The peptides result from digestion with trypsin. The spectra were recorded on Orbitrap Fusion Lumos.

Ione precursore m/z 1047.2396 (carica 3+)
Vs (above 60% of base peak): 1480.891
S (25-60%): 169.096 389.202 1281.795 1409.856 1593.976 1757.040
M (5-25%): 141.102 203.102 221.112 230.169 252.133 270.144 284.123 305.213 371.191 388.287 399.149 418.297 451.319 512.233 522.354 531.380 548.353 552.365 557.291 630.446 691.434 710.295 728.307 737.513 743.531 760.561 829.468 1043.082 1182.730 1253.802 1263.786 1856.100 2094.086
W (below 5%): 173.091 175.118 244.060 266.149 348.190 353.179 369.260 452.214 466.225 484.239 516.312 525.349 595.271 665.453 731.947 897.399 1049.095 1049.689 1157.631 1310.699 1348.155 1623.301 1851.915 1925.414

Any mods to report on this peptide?
Yes. Mods: a TMTpro tag on the N-terminus and a TMTpro tag on K1.

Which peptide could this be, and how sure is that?
  (tmtpro)-K(tmtpro)GSITSVQAIYVPADDLTDPAPATT (high)

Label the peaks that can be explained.
m/z 1480.891: b9
m/z 1593.976: b10
m/z 1409.856: b8
m/z 389.202: y4
m/z 1757.040: b11
m/z 1281.795: b7
m/z 169.096: internal-PA
m/z 270.144: internal-PAT
m/z 399.149: internal-PADD
m/z 371.191: y4-H2O
m/z 141.102: internal-PA-CO
m/z 1263.786: b7-H2O
m/z 737.513: b1
m/z 1856.100: b12
m/z 305.213: whole tag
m/z 284.123: internal-PAD
m/z 557.291: y6
m/z 1182.730: b6
m/z 221.112: y2
m/z 548.353: b5^2+
m/z 512.233: internal-PADDL
m/z 203.102: y2-H2O
m/z 1253.802: a7
m/z 252.133: internal-PAT-H2O
m/z 173.091: internal-AT
m/z 731.947: b9-H2O^2+
m/z 348.190: internal-AIY
m/z 369.260: b1^2+
m/z 266.149: internal-PAP